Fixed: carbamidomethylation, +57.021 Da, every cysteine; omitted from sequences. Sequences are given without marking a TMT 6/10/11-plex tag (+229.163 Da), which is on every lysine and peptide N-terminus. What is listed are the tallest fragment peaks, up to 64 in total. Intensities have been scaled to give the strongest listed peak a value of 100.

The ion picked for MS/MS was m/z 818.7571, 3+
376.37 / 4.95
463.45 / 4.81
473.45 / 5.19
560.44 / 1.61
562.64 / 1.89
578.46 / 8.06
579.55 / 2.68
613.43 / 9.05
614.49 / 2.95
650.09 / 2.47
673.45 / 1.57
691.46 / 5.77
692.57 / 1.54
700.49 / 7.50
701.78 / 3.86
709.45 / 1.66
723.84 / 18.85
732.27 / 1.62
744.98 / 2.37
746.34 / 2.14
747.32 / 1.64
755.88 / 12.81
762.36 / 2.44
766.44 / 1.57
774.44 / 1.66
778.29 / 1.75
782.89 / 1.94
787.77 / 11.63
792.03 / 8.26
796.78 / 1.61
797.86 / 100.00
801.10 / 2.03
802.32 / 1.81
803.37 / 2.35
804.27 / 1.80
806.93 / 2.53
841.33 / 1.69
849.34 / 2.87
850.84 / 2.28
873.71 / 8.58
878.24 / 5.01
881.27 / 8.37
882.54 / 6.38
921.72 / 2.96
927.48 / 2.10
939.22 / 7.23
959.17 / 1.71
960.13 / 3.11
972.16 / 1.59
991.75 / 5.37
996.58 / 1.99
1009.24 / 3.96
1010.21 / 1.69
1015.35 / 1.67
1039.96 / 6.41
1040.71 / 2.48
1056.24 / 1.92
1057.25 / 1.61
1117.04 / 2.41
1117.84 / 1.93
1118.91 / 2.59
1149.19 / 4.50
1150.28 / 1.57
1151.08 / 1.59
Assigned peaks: 376.37 is y_1, 463.45 is y_2, 578.46 is y_3, 691.46 is y_4, 878.24 is y_13++, 921.72 is y_14++, 613.43 is b_4, 700.49 is b_5, 650.09 is b_10++, 723.84 is b_11++, 803.37 is b_12++, 882.54 is b_14++, 939.22 is b_15++, 873.71 is b_14-H2O++, 579.55 is y_3 M+1, 614.49 is b_4 M+1, 692.57 is y_4 M+1
Putative peptide: AQAISPCVQNFCSALDSK - 0.99
Modifications: only the fixed ones; Elemental formula: C99[13C]8H174N26[15N]2O33S2; Calculated monoisotopic mass: 2453.2449 Da; Error: +1.9 ppm; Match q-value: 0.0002; Measured neutral mass: 2453.249 Da

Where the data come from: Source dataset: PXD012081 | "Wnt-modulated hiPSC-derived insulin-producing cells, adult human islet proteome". Sample organism: Homo sapiens. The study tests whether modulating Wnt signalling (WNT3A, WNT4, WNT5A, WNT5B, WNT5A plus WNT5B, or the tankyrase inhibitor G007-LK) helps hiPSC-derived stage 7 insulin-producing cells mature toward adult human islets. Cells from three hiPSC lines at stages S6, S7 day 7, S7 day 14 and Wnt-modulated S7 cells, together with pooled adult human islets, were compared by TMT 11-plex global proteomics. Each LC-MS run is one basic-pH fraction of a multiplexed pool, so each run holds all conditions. The sample was digested using trypsin. Note that the data were acquired on Orbitrap Fusion with CID fragmentation. Fragment m/z values are accurate only to about 0.5.